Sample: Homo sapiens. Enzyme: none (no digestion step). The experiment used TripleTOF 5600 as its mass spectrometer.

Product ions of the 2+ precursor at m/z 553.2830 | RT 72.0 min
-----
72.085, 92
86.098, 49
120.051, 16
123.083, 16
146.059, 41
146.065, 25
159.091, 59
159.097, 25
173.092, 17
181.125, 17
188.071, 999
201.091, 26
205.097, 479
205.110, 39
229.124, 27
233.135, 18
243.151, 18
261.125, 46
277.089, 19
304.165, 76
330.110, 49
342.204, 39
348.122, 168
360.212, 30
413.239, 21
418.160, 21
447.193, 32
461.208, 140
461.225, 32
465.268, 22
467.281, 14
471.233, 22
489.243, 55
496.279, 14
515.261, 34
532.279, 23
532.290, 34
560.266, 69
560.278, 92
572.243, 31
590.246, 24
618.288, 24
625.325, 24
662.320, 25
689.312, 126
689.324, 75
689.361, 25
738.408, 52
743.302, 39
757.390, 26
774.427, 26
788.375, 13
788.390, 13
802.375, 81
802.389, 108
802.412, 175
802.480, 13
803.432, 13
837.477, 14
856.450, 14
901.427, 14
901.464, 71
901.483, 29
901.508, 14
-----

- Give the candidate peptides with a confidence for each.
  AEM[Oxidation]LVELVW (confidence 99%)

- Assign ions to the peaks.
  {"y1": 205.097, "b7": 802.412, "b3": 348.122, "b4": 461.208, "b6": 689.312, "b5": 560.278, "y2": 304.165, "b8": 901.464, "imm(W)": 159.091, "b7-CH4SO": 738.408, "imm(L/I)": 86.098, "b3-H2O": 330.110, "int(LVE)": 342.204, "b2": 201.091, "a5": 532.279, "a2": 173.092, "b5-CH4SO": 496.279, "b8-CH4SO": 837.477}

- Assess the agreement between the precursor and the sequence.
  theoretical_mz=553.2835; error=-1.0 ppm.

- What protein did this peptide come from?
  MORF4 family-associated protein 1-like 1 (MRFAP1L1, Q96HT8), residues 111 to 119.